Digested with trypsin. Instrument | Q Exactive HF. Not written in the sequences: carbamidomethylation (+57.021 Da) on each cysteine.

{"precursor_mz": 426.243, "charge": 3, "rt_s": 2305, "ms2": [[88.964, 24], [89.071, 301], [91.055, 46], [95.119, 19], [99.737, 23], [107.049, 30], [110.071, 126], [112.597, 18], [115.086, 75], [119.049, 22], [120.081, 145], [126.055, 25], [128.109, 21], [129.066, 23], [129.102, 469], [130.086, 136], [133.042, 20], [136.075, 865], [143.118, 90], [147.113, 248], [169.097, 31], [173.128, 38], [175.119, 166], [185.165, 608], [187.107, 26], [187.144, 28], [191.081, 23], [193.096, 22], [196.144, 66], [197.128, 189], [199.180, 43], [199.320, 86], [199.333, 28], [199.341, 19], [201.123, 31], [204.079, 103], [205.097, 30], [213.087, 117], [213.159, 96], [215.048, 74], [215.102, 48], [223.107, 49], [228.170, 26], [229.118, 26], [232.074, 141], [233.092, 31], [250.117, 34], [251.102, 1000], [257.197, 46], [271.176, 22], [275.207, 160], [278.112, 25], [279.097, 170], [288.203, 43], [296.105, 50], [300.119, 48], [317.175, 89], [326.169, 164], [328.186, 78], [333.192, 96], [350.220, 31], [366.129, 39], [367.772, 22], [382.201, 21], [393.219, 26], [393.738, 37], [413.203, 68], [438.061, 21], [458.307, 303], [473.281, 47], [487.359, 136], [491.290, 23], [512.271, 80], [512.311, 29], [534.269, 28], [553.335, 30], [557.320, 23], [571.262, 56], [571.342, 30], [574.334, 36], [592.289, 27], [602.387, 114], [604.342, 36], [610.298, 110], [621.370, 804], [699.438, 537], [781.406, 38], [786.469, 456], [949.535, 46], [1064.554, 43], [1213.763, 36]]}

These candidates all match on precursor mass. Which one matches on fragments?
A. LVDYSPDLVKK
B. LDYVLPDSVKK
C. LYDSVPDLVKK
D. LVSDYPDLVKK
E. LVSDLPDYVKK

Option A. In terms of matched b and y ions, the counts are 12 for A, 6 for B, 6 for C, 8 for D and 4 for E.

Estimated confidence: 99%
Interpreted peaks:
y1: 147.113
y2: 275.207
y4: 487.359
y5: 602.387
y6: 699.438
y6^2+: 350.220
y7: 786.469
y7^2+: 393.738
y8: 949.535
y9: 1064.554
b2: 213.159
b3: 328.186
y1-18: 129.102
y1-17: 130.086
y2-18: 257.197
a2: 185.165
SPD internal: 300.119
PDL internal: 326.169
DYS internal: 366.129
SPDL internal: 413.203
PDLVK internal: 553.335
immonium Y: 136.075